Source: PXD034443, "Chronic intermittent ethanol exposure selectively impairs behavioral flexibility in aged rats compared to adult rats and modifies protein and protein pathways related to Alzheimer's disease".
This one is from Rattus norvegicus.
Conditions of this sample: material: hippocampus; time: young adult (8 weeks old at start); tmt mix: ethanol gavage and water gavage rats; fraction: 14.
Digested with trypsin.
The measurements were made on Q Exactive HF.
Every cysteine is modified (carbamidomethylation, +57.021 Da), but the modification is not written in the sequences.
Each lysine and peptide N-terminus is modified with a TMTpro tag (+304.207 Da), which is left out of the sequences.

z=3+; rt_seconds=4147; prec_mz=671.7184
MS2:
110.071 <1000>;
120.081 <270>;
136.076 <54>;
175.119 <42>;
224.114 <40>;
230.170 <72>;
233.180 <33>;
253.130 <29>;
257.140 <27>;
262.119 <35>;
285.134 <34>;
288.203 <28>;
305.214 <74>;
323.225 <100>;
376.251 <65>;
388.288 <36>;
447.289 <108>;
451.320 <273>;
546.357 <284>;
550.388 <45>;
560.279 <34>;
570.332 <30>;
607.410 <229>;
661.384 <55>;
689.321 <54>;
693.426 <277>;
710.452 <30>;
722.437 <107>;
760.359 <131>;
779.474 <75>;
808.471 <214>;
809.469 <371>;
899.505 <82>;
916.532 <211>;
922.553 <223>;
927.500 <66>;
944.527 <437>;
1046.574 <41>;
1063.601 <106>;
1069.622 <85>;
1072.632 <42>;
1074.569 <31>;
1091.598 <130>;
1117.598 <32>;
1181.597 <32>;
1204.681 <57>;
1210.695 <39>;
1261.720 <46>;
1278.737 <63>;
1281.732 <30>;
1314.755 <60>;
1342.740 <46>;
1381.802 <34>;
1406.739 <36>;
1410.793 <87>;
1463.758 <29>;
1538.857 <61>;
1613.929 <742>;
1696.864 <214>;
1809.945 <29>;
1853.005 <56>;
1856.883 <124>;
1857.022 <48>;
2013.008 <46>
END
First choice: AAVFNHFISDGVK (99%)
Modifications: only the fixed ones
Error: -0.3 ppm
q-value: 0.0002
Species: Rattus norvegicus
Neutral mass: 2012.133 Da
Fragment ions: 451.320 y1+, 550.388 y2+, 607.410 y3+, 722.437 y4+, 809.469 y5+, 922.553 y6+, 1069.622 y7+, 376.251 b1+, 447.289 b2+, 546.357 b3+, 693.426 b4+, 944.527 b6+, 1091.598 b7+, 1204.681 b8+, 1406.739 b10+, 1463.758 b11+, 927.500 b6-NH3+, 1074.569 b7-NH3+, 916.532 a6+, 1063.601 a7+, 257.140 HF-CO internal, 262.119 FN internal, 285.134 HF internal, 110.071 immonium H, 120.081 immonium F, 305.214 cleaved tag